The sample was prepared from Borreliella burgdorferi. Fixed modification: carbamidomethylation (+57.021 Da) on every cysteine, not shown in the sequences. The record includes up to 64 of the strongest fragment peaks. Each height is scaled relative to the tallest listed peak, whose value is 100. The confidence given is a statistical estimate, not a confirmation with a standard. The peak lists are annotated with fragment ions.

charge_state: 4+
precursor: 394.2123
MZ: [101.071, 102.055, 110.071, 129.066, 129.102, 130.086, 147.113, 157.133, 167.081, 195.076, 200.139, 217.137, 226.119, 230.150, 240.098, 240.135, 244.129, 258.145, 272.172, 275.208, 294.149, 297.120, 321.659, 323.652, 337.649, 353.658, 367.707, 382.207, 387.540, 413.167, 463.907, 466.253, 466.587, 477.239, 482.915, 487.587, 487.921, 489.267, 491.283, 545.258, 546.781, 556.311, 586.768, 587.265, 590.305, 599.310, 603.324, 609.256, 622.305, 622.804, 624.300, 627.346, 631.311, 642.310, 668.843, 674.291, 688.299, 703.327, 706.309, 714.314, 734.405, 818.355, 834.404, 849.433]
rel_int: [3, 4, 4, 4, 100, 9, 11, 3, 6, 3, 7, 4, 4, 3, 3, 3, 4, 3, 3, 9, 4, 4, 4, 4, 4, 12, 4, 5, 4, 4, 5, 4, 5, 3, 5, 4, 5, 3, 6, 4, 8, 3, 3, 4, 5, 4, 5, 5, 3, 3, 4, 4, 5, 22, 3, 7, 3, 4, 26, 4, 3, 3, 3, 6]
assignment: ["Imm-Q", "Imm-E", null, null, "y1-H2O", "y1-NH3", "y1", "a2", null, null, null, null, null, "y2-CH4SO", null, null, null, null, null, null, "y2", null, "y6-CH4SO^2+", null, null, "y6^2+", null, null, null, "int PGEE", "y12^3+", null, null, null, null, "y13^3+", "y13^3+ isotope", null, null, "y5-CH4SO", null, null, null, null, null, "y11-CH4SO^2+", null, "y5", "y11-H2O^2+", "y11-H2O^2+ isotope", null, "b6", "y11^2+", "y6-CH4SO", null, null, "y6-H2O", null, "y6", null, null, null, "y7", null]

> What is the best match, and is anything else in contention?
LAKEQGIKPGEEM[+15.9949]K
Assignment confidence: 99%
Other contenders: n/a

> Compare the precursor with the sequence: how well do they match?
The error is +1.2 ppm relative to the theoretical m/z of 394.2118.

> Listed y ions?
y1, y2, y5, y6, y7, y11, y12 and y13.

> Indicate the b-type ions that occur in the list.
b6.